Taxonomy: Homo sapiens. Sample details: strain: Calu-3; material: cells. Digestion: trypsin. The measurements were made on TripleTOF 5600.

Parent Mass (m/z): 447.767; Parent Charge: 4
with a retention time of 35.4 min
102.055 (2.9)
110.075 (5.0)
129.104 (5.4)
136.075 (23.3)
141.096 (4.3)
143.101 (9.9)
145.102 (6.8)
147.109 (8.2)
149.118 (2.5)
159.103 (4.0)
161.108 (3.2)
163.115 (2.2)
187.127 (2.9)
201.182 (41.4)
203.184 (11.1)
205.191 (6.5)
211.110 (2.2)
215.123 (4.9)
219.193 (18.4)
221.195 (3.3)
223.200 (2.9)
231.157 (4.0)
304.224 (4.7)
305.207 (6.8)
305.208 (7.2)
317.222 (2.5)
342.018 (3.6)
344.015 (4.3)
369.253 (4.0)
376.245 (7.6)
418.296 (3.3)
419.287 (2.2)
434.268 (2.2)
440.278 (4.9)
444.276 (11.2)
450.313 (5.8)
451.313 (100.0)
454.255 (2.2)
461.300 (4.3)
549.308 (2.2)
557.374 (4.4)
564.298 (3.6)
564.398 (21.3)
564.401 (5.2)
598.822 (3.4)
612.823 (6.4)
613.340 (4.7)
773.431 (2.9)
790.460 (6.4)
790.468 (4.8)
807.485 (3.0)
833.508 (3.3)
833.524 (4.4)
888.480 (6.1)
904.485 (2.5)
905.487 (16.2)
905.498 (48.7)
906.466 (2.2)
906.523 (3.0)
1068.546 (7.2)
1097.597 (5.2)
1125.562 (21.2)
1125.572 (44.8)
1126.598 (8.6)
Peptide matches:
#1 (itraq8)-RLSEDYGVLK(itraq8) (firm)
Modifications: an iTRAQ 8-plex tag on the N-terminus and an iTRAQ 8-plex tag on K10; Monoisotopic mass: 1787.0403 Da; Matched intensity: 46%; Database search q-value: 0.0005; Species: Homo sapiens; Observed mass: 1787.039 Da; Stretches of unproven order: L2-E4
Matched peaks:
m/z 451.313: y1
m/z 905.498: b5
m/z 1125.572: b7
m/z 136.075: immonium Y
m/z 305.208: cleaved tag
m/z 1068.546: b6
m/z 612.823: b8++
m/z 888.480: b5-NH3
m/z 564.401: y2
m/z 790.468: b4
m/z 557.374: b2-NH3
m/z 461.300: b1
m/z 231.157: b1++
m/z 598.822: y8-H2O++
m/z 773.431: b4-NH3
m/z 102.055: immonium E